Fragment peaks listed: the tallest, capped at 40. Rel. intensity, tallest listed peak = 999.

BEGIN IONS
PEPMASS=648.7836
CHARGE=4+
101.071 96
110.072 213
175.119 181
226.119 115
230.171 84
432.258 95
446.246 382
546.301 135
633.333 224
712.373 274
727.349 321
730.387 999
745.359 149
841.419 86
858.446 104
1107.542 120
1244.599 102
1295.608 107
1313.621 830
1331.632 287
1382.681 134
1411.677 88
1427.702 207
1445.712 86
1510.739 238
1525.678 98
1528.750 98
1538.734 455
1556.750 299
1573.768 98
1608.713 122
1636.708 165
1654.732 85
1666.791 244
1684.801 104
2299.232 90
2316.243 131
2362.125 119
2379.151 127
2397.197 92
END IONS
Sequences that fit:
1. [TMT6plex]-SEPSDHS[Phospho]RHS[Phospho]PQQPSNGSLR	fairly confident, 95%
Calculated monoisotopic mass: 2591.1118 Da | Precursor error: -2.5 ppm | Explained intensity: 48% | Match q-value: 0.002 | Organism: Homo sapiens | Observed mass: 2591.105 Da | Stretches of unproven order: S1-E2, P3-D5, H6-Q12, G17-L19
Ions assigned: 730.387 y7, 446.246 b2, 727.349 b5-H2O, 712.373 y7-H2O, 633.333 y6, 110.072 Imm-H, 175.119 y1, 1636.708 b12-H3PO4, 745.359 b5, 546.301 y5, 1107.542 b8-H3PO4, 226.119 PQ internal, 858.446 y8, 1244.599 b9-H3PO4, 101.071 Imm-Q, 432.258 y4, 841.419 y8-NH3, 230.171 whole tag

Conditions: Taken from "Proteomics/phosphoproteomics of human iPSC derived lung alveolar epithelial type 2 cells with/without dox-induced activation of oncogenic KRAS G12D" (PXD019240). Species: Homo sapiens. The sample: strain: iPSC line with NKX2-1 GFP and SFTPC tdTomato reporters; material: iPSC-derived alveolar epithelial type 2 cells; genotype: doxycycline-inducible KRAS G12D in AAVS1; extract: phosphopeptide enrichment; tmt mix: doxycycline vs vehicle. Cleavage enzyme: trypsin. The mass spectrometer used for acquisition was Q Exactive HF-X. The peak lists were processed by MaxQuant, which moves fragments of known charge to their 1+ m/z.